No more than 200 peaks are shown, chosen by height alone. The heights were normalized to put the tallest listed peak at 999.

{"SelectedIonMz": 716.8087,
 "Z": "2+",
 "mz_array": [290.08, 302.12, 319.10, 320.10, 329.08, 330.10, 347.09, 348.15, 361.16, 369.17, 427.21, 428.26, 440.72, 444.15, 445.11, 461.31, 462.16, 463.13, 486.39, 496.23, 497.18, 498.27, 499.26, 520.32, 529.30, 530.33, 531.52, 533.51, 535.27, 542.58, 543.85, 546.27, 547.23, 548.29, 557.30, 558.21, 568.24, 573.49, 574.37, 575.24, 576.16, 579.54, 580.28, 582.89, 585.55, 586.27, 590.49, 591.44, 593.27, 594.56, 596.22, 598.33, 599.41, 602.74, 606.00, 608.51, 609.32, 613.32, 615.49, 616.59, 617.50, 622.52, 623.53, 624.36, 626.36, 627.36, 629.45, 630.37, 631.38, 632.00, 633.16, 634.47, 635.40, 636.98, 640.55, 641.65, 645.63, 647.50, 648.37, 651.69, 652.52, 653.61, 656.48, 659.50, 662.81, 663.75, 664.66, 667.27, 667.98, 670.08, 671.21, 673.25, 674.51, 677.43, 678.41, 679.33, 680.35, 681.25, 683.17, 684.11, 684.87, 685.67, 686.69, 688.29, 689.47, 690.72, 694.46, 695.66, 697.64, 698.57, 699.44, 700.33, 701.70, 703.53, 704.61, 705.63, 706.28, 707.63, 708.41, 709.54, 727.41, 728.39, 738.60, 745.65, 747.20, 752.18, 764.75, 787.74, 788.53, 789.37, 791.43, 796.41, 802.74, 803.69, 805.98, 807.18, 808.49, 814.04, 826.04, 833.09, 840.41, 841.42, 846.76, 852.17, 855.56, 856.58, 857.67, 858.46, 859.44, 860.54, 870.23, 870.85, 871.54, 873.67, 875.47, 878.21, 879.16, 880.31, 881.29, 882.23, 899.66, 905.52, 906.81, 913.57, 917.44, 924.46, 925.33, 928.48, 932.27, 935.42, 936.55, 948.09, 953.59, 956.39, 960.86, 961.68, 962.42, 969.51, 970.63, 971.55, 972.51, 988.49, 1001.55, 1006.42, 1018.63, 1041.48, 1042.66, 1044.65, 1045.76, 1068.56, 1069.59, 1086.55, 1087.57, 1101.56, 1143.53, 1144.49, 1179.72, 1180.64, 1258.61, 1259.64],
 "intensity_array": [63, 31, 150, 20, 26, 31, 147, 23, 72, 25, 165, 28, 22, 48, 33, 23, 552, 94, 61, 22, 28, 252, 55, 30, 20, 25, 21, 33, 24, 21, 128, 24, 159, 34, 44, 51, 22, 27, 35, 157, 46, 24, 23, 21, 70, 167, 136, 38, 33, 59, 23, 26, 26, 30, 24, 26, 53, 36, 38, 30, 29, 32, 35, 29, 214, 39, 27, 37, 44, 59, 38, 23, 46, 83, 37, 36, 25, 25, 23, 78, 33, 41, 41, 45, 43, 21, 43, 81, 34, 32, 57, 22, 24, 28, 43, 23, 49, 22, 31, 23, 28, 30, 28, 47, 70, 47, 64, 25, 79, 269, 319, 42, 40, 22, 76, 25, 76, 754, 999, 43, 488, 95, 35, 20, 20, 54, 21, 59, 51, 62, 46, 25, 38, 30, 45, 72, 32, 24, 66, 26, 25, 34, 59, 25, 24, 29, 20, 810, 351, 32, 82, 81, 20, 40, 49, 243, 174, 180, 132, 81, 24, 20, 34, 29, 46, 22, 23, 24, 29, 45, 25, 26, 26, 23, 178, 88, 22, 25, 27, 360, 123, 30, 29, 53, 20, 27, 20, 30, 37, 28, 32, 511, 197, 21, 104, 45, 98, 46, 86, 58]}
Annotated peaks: 290.08 y_2 +DR, 427.21 y_3 +H, 498.27 y_4 +A, 626.36 y_5 +Q, 727.41 y_6 +T, 858.46 y_7 +M, 971.55 y_8 +I, 1086.55 y_9 +D, 543.85 y_9^2, 636.98 y_10^2 +W, 347.09 b_2 +C[+57.0215]W, 462.16 b_3 +D, 575.24 b_4 +I, 706.28 b_5 +M, 935.42 b_7 +TQ, 1006.42 b_8 +A, 1143.53 b_9 +H, 1258.61 b_10 +D, 840.41 y_7-H2O, 1068.56 y_9-H2O, 444.15 b_3-H2O, 557.30 b_4-H2O, 688.29 b_5-H2O, 789.37 b_6-H2O, 917.44 b_7-H2O, 319.10 a_2, 547.23 a_4, 707.63 p-H2O^2, 428.26 y_3 13C, 463.13 b_3 13C, 499.26 y_4 13C, 576.16 b_4 13C, 627.36 y_5 13C, 728.39 y_6 13C, 859.44 y_7 13C, 936.55 b_7 13C, 972.51 y_8 13C, 1087.57 y_9 13C, 1144.49 b_9 13C, 1259.64 b_10 13C
Peptide: C[+57.0215]WDIMTQAHDR
P(correct): 99%
Other possibilities: none
PTMs: carbamidomethylation on C1
Calculated monoisotopic mass: 1431.6024 Da
Mass error: +0.3 ppm
Intensity explained: 45%
Observed mass: 1431.603 Da

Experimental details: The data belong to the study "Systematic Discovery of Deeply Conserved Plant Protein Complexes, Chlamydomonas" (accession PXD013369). Organism: Chlamydomonas reinhardtii. The sample: run type: fraction series; strain: UTEX 2337 (cell wall-less); material: whole cells; extract: nuclear extract (CelLytic PN kit); method: size exclusion fractionation (BioSep-SEC-s4000), Orbitrap Fusion; fraction: 27. enzyme=trypsin. MS2 resolution: low (0.5 m/z tolerance).